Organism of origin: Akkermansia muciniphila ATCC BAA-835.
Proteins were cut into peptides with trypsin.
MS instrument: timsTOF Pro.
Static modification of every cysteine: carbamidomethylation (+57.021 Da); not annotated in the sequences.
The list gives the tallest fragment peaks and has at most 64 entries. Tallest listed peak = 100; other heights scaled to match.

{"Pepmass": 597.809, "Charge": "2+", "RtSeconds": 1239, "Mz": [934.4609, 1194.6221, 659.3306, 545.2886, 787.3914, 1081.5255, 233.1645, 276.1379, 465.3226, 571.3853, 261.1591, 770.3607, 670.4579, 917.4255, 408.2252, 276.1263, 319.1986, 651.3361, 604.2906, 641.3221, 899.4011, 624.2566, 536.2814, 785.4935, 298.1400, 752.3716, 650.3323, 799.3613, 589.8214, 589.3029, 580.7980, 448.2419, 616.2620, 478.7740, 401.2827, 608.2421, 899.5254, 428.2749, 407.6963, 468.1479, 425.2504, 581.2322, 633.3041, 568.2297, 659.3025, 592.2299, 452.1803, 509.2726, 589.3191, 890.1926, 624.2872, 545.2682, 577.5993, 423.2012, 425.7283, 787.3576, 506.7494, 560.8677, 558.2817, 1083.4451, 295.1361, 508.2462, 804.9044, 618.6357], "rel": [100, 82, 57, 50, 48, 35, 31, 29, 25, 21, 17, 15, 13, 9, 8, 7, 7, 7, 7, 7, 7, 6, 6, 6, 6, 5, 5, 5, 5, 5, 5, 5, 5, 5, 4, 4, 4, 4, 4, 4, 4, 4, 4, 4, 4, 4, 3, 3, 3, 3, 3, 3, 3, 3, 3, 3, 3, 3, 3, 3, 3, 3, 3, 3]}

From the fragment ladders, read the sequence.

The precursor's neutral mass is 1193.603 Da, given m/z 597.809 and charge 2+.

The y ladder begins at 19.018 (water plus a proton) and is read from the C-terminus:
y 319.1986: +300.1808 = a gap of unknown composition
y 448.2419: +129.0433 = E
y 545.2886: +97.0467 = P
y 659.3306: +114.0420 = N
y 787.3914: +128.0608 = Q
y 934.4609: +147.0695 = F
y 1081.5255: +147.0646 = F
Delta mass, final y ion to intact peptide (MH+): 113.09 = L/I

Beginning at a proton (1.007), read the b ions from the N-terminus:
b2 261.1591: +260.1518 = a gap that could be F + L/I
b3 408.2252: +147.0661 = F
b4 536.2814: +128.0562 = Q
b5 650.3323: +114.0509 = N

These steps get as far as LFFQNPE[300.1808 Da], leaving the gaps open. L = Leu or Ile.

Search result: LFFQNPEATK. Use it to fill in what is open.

Gap 300.1808 -> ATK (300.180)
Whole peptide: calculated 1193.608 Da, measured 1193.603.

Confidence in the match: confident
Labelled peaks:
319.20: y3
448.24: y4
545.29: y5
659.33: y6
787.39: y7
934.46: y8
1081.53: y9
261.16: b2
408.23: b3
536.28: b4
650.33: b5
641.32: y6-H2O
770.36: y7-NH3
917.43: y8-NH3
633.30: b5-NH3
233.16: a2
589.30: p-NH3²⁺
298.14: int. PEA
423.20: int. FFQ